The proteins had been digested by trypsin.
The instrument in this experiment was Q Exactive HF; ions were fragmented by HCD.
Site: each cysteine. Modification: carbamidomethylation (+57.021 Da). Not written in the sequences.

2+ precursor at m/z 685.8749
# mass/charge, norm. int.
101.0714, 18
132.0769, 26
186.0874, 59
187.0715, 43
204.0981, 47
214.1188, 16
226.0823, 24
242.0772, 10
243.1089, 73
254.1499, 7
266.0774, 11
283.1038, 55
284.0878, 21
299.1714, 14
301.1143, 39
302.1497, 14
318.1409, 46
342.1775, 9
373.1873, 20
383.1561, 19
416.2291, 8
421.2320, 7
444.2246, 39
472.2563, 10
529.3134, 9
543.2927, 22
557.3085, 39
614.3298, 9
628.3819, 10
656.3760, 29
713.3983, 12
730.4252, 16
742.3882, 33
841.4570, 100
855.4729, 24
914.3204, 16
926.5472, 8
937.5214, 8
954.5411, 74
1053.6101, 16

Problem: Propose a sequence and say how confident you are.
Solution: VPGFAALGQIVNQG - 99%

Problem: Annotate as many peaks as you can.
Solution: 204.0981 y2, 318.1409 y3, 254.1499 b3, 472.2563 b5, 543.2927 b6, 656.3760 b7, 713.3983 b8, 841.4570 b9, 954.5411 b10, 1053.6101 b11, 186.0874 y2-18, 187.0715 y2-17, 301.1143 y3-17, 937.5214 b10-17, 628.3819 a7, 926.5472 a10, 214.1188 internal-VN, 243.1089 internal-NQ, 299.1714 internal-LGQ, 302.1497 internal-PGF, 342.1775 internal-VNQ, 373.1873 internal-PGFA, 444.2246 internal-PGFAA, 557.3085 internal-PGFAAL, 101.0714 Q immonium

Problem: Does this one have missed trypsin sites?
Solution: Count: 0.

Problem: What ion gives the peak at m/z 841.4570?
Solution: m/z 841.4570 = b9; the first 9 residues (VPGFAALGQ), charge 1+.

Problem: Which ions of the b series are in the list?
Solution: b3, b5, b6, b7, b8, b9, b10 and b11.